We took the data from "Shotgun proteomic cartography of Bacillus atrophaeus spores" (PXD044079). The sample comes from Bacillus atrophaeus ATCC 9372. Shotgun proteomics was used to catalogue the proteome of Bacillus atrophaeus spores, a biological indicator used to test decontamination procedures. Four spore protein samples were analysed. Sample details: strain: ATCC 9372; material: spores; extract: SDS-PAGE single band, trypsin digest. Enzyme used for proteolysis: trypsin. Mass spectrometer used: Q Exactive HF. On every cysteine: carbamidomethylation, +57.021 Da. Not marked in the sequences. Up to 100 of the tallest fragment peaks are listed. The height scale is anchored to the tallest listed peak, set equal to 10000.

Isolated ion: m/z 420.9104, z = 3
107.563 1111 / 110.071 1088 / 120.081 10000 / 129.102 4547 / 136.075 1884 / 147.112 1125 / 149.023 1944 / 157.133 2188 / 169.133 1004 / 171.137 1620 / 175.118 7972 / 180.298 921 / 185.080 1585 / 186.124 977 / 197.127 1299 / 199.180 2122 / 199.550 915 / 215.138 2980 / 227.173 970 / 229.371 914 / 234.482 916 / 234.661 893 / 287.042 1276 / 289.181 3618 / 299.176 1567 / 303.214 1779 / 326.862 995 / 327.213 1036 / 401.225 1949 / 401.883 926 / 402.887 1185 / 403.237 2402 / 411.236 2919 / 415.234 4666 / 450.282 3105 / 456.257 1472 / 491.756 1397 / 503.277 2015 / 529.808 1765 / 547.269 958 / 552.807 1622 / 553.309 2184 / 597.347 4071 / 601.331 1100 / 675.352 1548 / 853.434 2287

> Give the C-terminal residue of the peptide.
Arginine (R)

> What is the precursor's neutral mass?
The neutral mass is 1259.709 Da, from (m/z − 1.00728) × 3.

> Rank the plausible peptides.
RVAELDRFVR - 99%

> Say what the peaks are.
m/z 120.081: b2-17^2+
m/z 175.118: y1
m/z 289.181: y4^2+
m/z 327.213: b3
m/z 403.237: y6^2+
m/z 415.234: precursor-17^3+
m/z 456.257: b4
m/z 503.277: y8^2+
m/z 552.807: y9^2+
m/z 553.309: y9^2+ isotope
m/z 675.352: y5-17

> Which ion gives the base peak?
The ion b2-17^2+ accounts for m/z 120.081: the first 2 residues (RV), charge 2+ after loss of ammonia.

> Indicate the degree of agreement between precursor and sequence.
Since the calculated m/z is 420.9106, the error works out to -0.4 ppm.